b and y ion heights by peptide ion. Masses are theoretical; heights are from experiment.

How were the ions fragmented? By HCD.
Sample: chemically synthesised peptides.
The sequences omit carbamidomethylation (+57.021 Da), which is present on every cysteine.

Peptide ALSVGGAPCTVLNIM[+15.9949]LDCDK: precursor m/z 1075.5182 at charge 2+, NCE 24
mz:185.128 ab:3 <b2>, mz:262.140 ab:1 <y2>, mz:272.160 ab:6 <b3>, mz:371.229 ab:2 <b4>, mz:422.170 ab:5 <y3>, mz:428.250 ab:3 <b5>
mz:485.272 ab:2 <b6>, mz:537.197 ab:10 <y4>, mz:556.309 ab:22 <b7>, mz:650.281 ab:7 <y5>, mz:797.317 ab:18 <y6>, mz:797.867 ab:49 <y13(2+)>
mz:833.386 ab:7 <y14(2+)>, mz:861.897 ab:5 <y15(2+)>, mz:890.407 ab:15 <y16(2+)>, mz:910.401 ab:9 <y7>, mz:939.942 ab:12 <y17(2+)>, mz:983.458 ab:10 <y18(2+)>
mz:1013.508 ab:4 <b11>, mz:1024.444 ab:16 <y8>, mz:1040.000 ab:2 <y19(2+)>, mz:1126.593 ab:4 <b12>, mz:1137.528 ab:22 <y9>, mz:1236.596 ab:6 <y10>
mz:1337.644 ab:7 <y11>, mz:1353.719 ab:5 <b14>, mz:1497.675 ab:3 <y12>, mz:1594.727 ab:100 <y13>, mz:1665.765 ab:4 <y14>, mz:1722.786 ab:5 <y15>
mz:1779.807 ab:8 <y16>

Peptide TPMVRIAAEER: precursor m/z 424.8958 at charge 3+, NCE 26
mz:175.119 ab:3 <y1>, mz:199.108 ab:6 <b2>, mz:252.624 ab:1 <y4(2+)>, mz:293.163 ab:1 <b5(2+)>, mz:304.162 ab:10 <y2>, mz:349.705 ab:1 <b6(2+)>
mz:385.223 ab:1 <b7(2+)>, mz:420.742 ab:1 <b8(2+)>, mz:422.735 ab:4 <y7(2+)>, mz:433.204 ab:2 <y3>, mz:472.270 ab:32 <y8(2+)>, mz:485.263 ab:1 <b9(2+)>
mz:504.241 ab:5 <y4>, mz:537.790 ab:100 <y9(2+)>, mz:575.278 ab:3 <y5>, mz:585.318 ab:2 <b5>, mz:586.316 ab:77 <y10(2+)>, mz:688.362 ab:1 <y6>

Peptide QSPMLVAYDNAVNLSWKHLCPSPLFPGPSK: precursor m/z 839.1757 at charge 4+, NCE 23
mz:147.113 ab:6 <y1>, mz:216.098 ab:40 <b2>, mz:444.191 ab:4 <b4>, mz:485.272 ab:35 <y5>, mz:513.785 ab:15 <y10(2+)>, mz:557.275 ab:4 <b5>
mz:593.800 ab:11 <y11(2+)>, mz:632.340 ab:6 <y6>, mz:656.344 ab:9 <b6>, mz:689.028 ab:6 <y18(3+)>, mz:718.871 ab:5 <y13(2+)>, mz:722.051 ab:8 <y19(3+)>
mz:783.744 ab:8 <y21(3+)>, mz:822.086 ab:9 <y22(3+)>, mz:842.477 ab:15 <y8>, mz:876.441 ab:24 <y23(3+)>, mz:890.444 ab:5 <b8>, mz:900.120 ab:100 <y24(3+)>
mz:919.475 ab:22 <y16(2+)>, mz:933.143 ab:58 <y25(3+)>, mz:959.480 ab:4 <b17(2+)>, mz:970.837 ab:32 <y26(3+)>, mz:976.017 ab:16 <y17(2+)>, mz:989.495 ab:5 <b26(3+)>
mz:1014.517 ab:15 <y27(3+)>, mz:1026.562 ab:29 <y10>, mz:1033.038 ab:39 <y18(2+)>, mz:1046.868 ab:53 <y28(3+)>, mz:1082.572 ab:14 <y19(2+)>, mz:1084.552 ab:5 <b19(2+)>
mz:1118.091 ab:10 <y20(2+)>, mz:1175.112 ab:8 <y21(2+)>, mz:1186.593 ab:11 <y11>, mz:1232.626 ab:9 <y22(2+)>, mz:1314.157 ab:8 <y23(2+)>, mz:1349.676 ab:13 <y24(2+)>

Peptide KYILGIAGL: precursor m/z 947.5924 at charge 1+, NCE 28
mz:260.160 ab:4 <y3>, mz:292.166 ab:3 <b2>, mz:405.250 ab:19 <b3>, mz:430.266 ab:3 <y5>, mz:518.334 ab:43 <b4>, mz:543.350 ab:18 <y6>
mz:575.355 ab:35 <b5>, mz:656.434 ab:7 <y7>, mz:688.439 ab:100 <b6>, mz:759.476 ab:77 <b7>, mz:816.498 ab:34 <b8>, mz:819.497 ab:4 <y8>

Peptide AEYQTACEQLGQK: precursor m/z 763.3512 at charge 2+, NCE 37
mz:147.113 ab:29 <y1>, mz:201.087 ab:100 <b2>, mz:275.171 ab:11 <y2>, mz:332.193 ab:93 <y3>, mz:364.150 ab:21 <b3>, mz:431.708 ab:4 <y7(2+)>
mz:445.277 ab:72 <y4>, mz:492.209 ab:3 <b4>, mz:573.336 ab:27 <y5>, mz:593.257 ab:4 <b5>, mz:664.294 ab:2 <b6>, mz:702.378 ab:32 <y6>
mz:862.409 ab:65 <y7>, mz:933.446 ab:63 <y8>, mz:1034.494 ab:91 <y9>, mz:1162.552 ab:9 <y10>, mz:1325.615 ab:7 <y11>

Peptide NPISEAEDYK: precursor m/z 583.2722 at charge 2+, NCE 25
mz:147.113 ab:6 <y1>, mz:212.103 ab:16 <b2>, mz:310.176 ab:37 <y2>, mz:325.187 ab:37 <b3>, mz:412.219 ab:6 <b4>, mz:425.203 ab:8 <y3>
mz:477.724 ab:7 <y8(2+)>, mz:526.251 ab:64 <y9(2+)>, mz:541.262 ab:2 <b5>, mz:554.246 ab:11 <y4>, mz:612.299 ab:3 <b6>, mz:625.283 ab:32 <y5>
mz:741.341 ab:2 <b7>, mz:754.325 ab:19 <y6>, mz:841.357 ab:100 <y7>, mz:856.368 ab:10 <b8>, mz:954.441 ab:27 <y8>, mz:1051.494 ab:3 <y9>

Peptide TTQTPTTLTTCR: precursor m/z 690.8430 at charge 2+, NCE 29
mz:175.119 ab:3 <y1>, mz:203.103 ab:8 <b2>, mz:331.161 ab:9 <b3>, mz:335.150 ab:3 <y2>, mz:436.197 ab:5 <y3>, mz:475.242 ab:14 <y8(2+)>
mz:525.766 ab:4 <y9(2+)>, mz:537.245 ab:11 <y4>, mz:589.795 ab:3 <y10(2+)>, mz:630.309 ab:2 <b6>, mz:650.329 ab:8 <y5>, mz:751.377 ab:7 <y6>
mz:852.424 ab:6 <y7>, mz:949.477 ab:100 <y8>, mz:1050.525 ab:28 <y9>, mz:1178.583 ab:8 <y10>

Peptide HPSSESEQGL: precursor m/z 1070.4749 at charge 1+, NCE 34
mz:132.102 ab:2 <y1>, mz:189.123 ab:2 <y2>, mz:235.119 ab:100 <b2>, mz:317.182 ab:9 <y3>, mz:322.151 ab:4 <b3>, mz:409.183 ab:4 <b4>
mz:533.257 ab:2 <y5>, mz:538.226 ab:5 <b5>, mz:625.258 ab:2 <b6>, mz:754.300 ab:5 <b7>, mz:836.363 ab:5 <y8>, mz:882.359 ab:6 <b8>
mz:933.416 ab:16 <y9>, mz:939.380 ab:7 <b9>

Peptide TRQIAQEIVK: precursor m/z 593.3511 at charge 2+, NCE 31
mz:147.113 ab:42 <y1>, mz:246.181 ab:40 <y2>, mz:258.156 ab:5 <b2>, mz:285.672 ab:1 <b5(2+)>, mz:349.701 ab:8 <b6(2+)>, mz:359.265 ab:10 <y3>
mz:386.215 ab:2 <b3>, mz:414.222 ab:34 <b7(2+)>, mz:470.764 ab:8 <b8(2+)>, mz:488.308 ab:3 <y4>, mz:499.299 ab:7 <b4>, mz:520.298 ab:1 <b9(2+)>
mz:542.827 ab:1 <y9(2+)>, mz:570.336 ab:12 <b5>, mz:616.366 ab:2 <y5>, mz:687.404 ab:7 <y6>, mz:698.394 ab:17 <b6>, mz:800.488 ab:4 <y7>
mz:827.437 ab:100 <b7>, mz:928.546 ab:6 <y8>, mz:940.521 ab:69 <b8>, mz:1039.589 ab:40 <b9>